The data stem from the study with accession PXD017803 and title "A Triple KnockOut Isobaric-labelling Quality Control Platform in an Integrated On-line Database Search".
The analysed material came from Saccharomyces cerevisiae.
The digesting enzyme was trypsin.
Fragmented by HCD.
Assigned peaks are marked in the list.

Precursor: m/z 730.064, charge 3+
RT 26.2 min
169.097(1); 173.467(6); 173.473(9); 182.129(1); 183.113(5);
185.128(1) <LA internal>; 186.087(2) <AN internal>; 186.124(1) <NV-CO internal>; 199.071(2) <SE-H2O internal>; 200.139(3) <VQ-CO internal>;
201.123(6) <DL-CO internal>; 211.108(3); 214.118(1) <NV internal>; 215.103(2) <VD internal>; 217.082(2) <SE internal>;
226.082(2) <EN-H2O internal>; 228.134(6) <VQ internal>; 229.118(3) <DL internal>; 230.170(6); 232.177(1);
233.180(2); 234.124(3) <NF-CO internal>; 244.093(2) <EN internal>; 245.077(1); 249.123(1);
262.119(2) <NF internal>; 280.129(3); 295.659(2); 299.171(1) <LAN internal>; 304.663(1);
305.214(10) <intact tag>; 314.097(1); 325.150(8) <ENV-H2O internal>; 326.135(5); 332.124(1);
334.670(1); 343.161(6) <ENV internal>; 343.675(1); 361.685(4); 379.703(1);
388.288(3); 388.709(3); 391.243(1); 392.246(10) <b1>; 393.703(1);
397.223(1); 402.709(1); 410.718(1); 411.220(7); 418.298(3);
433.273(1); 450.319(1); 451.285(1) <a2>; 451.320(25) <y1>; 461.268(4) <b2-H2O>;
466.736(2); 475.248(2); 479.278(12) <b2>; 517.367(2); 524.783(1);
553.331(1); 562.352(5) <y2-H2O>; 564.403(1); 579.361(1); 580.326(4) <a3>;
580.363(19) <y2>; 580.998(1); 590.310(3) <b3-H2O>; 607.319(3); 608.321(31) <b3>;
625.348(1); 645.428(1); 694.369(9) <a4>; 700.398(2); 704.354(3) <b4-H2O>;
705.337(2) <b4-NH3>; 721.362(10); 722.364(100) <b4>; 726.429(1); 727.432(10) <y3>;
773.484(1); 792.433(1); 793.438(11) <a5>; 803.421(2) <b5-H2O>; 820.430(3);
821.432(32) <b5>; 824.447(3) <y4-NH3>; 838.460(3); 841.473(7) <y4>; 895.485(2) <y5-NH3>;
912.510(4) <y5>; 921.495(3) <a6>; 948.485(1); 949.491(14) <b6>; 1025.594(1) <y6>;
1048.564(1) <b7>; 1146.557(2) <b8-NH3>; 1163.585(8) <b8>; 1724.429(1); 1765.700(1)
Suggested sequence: (+304.21)-SSENVQVDLANFEK(+304.21)
Confidence: almost certain
Modified residues: an iTRAQ 8-plex tag on the N-terminus and an iTRAQ 8-plex tag on K14 | Bond coverage: 13 of 13 | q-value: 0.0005 | From protein: 5'-3' exoribonuclease 1 (XRN1, P22147) | Location: 1329-1342 | Measured neutral mass: 2187.170 Da | Residues whose order the peaks leave open: none